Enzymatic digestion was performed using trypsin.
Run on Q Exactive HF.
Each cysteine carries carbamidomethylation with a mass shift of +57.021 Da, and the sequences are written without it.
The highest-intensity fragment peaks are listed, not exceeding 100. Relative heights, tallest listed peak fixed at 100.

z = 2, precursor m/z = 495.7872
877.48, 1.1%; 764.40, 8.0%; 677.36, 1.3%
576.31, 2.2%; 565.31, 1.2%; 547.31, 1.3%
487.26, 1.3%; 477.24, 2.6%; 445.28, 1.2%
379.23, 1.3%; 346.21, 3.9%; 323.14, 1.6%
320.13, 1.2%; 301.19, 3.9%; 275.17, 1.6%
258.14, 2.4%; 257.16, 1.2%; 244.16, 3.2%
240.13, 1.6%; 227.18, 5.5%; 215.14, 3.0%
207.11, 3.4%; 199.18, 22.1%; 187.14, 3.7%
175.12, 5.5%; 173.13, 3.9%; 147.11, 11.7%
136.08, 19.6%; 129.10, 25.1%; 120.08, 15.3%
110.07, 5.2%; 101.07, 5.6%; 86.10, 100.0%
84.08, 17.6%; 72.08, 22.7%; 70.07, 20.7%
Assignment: LLSTMVAQK, very high, 99%
Mods: none
Formula: C43H79N11O13S
Theoretical neutral mass: 989.5580 Da
Mass error: +1.9 ppm
Bond coverage: 8 of 8
Measured neutral mass: 989.560 Da
Peaks accounted for:
- y1 +K, 147.11
- y2 +Q, 275.17
- y3 +A, 346.21
- y4 +V, 445.28
- y5 +M, 576.31
- y6 +T, 677.36
- y7 +S, 764.40
- y8 +L, 877.48
- b2 +LL, 227.18
- y1-H2O, 129.10
- y2-H2O, 257.16
- y2-NH3, 258.14
- a2, 199.18
- internal STM, 320.13
- imm(V), 72.08
- imm(K-NH3), 84.08
- imm(L/I), 86.10
- imm(Q), 101.07